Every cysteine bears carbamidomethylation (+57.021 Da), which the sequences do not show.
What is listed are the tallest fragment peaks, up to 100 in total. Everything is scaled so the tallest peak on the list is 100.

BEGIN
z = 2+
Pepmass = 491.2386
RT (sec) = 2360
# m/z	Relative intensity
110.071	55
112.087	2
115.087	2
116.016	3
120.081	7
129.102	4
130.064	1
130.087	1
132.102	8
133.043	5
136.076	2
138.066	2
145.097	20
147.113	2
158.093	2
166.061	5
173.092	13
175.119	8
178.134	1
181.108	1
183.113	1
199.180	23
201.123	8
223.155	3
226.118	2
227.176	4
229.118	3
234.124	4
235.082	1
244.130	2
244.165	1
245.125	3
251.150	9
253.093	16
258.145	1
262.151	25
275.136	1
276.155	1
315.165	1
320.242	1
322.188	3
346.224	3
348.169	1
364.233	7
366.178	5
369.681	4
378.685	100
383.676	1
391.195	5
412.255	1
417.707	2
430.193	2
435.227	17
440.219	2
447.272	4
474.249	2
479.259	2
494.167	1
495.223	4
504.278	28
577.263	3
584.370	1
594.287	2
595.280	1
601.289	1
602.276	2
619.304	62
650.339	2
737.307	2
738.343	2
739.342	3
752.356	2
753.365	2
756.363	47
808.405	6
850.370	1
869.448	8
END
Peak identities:
y1 +I 132.102
y6 738.343
b2 +DK 244.130
b3 +A 315.165
b4 +D 430.193
b5 +F 577.263
b6 +C 737.307
b7 +I 850.370
y2-H2O 227.176
b2-H2O 226.118
immonium F 120.081
immonium C(cam) 133.043
Top candidate: DKADFCII, probability 0.70

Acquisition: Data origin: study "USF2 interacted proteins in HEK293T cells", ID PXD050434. The specimen is from Homo sapiens. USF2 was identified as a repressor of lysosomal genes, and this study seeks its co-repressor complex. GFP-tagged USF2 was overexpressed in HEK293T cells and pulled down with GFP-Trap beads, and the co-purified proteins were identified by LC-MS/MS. The sample: strain: HEK293T; material: cells; genotype: overexpression of GFP-USF2; treatment: GFP-Trap pull-down (bait GFP-USF2); extract: GFP-Trap eluate. Peptides were produced with trypsin as the protease. Instrument used: Orbitrap Exploris 240. Fragmentation used: HCD.